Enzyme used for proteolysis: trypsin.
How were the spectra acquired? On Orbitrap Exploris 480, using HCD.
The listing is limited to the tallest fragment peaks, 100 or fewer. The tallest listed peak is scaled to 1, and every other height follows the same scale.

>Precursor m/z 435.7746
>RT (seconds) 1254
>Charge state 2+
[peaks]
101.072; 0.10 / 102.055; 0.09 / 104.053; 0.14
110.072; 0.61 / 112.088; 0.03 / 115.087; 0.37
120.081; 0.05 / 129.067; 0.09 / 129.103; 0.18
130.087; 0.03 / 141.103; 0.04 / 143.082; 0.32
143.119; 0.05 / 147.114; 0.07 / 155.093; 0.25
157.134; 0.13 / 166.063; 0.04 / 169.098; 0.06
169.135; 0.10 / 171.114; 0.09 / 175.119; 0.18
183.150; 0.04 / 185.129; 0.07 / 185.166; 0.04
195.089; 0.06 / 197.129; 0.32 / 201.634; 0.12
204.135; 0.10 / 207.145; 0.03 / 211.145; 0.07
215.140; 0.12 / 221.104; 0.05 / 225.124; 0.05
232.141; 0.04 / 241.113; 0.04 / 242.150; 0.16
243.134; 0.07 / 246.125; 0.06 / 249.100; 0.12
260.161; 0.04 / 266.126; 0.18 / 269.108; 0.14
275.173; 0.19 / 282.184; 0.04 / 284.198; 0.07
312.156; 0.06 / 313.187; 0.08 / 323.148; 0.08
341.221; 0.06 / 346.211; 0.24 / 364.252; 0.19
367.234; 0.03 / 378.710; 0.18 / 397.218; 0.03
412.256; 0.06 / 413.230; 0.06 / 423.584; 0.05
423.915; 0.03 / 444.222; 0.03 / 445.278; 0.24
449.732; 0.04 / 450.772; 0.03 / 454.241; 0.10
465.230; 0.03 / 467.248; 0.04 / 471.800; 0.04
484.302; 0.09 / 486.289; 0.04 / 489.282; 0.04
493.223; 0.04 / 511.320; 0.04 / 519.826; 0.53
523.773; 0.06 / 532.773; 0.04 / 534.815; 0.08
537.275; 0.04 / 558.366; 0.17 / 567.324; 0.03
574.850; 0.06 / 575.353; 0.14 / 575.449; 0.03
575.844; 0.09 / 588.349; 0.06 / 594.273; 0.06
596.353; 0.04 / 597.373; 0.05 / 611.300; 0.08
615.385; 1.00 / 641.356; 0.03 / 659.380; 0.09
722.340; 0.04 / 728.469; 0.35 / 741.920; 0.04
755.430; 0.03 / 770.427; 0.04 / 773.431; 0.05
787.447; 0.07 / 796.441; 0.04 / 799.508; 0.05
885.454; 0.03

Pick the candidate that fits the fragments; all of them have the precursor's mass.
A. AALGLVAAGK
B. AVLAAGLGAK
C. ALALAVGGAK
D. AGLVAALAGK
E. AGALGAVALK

AALGLVAAGK, choice A.

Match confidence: almost certain
Fragment assignments:
147.114,y1
204.135,y2
275.173,y3
346.211,y4
445.278,y5
558.366,y6
615.385,y7
728.469,y8
799.508,y9
143.082,b2
313.187,b4
129.103,y1-H2O
130.087,y1-NH3
115.087,a2
242.150,int. ALG
284.198,int. LGL
341.221,int. GLVA